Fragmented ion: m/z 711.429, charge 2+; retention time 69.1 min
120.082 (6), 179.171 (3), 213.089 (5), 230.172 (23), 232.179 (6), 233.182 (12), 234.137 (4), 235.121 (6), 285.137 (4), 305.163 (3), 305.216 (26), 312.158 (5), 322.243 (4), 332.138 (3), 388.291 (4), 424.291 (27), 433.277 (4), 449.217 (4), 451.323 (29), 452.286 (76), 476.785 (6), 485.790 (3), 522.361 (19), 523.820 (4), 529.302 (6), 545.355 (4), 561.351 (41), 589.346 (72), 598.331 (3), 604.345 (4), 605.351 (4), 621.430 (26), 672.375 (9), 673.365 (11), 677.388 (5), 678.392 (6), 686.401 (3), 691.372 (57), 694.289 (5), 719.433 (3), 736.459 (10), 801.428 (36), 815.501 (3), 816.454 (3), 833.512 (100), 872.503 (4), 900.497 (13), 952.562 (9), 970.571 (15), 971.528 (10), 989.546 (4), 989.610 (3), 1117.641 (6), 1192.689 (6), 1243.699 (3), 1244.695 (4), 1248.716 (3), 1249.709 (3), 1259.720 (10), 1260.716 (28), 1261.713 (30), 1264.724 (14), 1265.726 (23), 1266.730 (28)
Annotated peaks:
* 451.323 = y1 +K[+304.2071]
* 522.361 = y2 +A
* 621.430 = y3 +V
* 736.459 = y4 +D
* 833.512 = y5 +P
* 970.571 = y6 +H
* 485.790 = y6^2+
* 452.286 = b1 +[+304.2071]-F
* 589.346 = b2 +H
* 686.401 = b3 +P
* 801.428 = b4 +D
* 900.497 = b5 +V
* 971.528 = b6 +A
* 719.433 = y4-17
* 815.501 = y5-18
* 952.562 = y6-18
* 476.785 = y6-18^2+
* 424.291 = a1
* 561.351 = a2
* 872.503 = a5
* 213.089 = int PD
* 235.121 = int HP
* 312.158 = int PDV
* 449.217 = int HPDV
* 120.082 = immonium F
* 305.216 = intact tag
Likeliest peptide: [+304.2071]-FHPDVAK[+304.2071]
How sure: confident, 99%
Close rivals: -
Calculated monoisotopic mass: 1420.8324 Da
Explained intensity: 61%
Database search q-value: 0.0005
From protein: Kinesin light chain 2 (Klc2, O88448)
Neutral mass: 1420.843 Da

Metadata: The sample was prepared from Mus musculus. Conditions of this sample: run type: fraction series; material: hippocampus; fraction: 6. Proteins were cut into peptides with trypsin. Instrument used: Orbitrap Exploris 480. Fragmentation used: HCD.